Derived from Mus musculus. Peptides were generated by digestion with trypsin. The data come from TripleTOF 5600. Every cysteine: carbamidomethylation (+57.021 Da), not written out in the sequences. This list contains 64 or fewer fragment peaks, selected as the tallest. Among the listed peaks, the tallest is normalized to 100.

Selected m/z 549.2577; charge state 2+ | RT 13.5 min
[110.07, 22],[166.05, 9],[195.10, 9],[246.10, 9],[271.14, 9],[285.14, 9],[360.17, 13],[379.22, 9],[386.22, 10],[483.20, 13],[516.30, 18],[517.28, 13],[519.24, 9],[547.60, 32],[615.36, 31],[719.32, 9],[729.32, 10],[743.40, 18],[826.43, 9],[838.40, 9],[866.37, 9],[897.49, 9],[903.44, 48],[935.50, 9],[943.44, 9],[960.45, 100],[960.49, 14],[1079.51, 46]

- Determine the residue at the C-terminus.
  R (arginine).

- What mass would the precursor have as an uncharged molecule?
  The expression (m/z − 1.00728) × 2 evaluates to 1096.501 Da.

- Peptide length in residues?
  Its length is 9 residues.

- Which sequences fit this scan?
  HGCQVHFGR
Confidence: highly likely

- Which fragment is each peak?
  H immonium = 110.07, b6 = 719.32, y6 = 743.40, b7 = 866.37, y8 = 960.45

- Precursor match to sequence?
  The computed m/z is 549.2565; the error is therefore +2.2 ppm.

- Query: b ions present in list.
  b6 and b7.

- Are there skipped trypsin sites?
  Count: 0.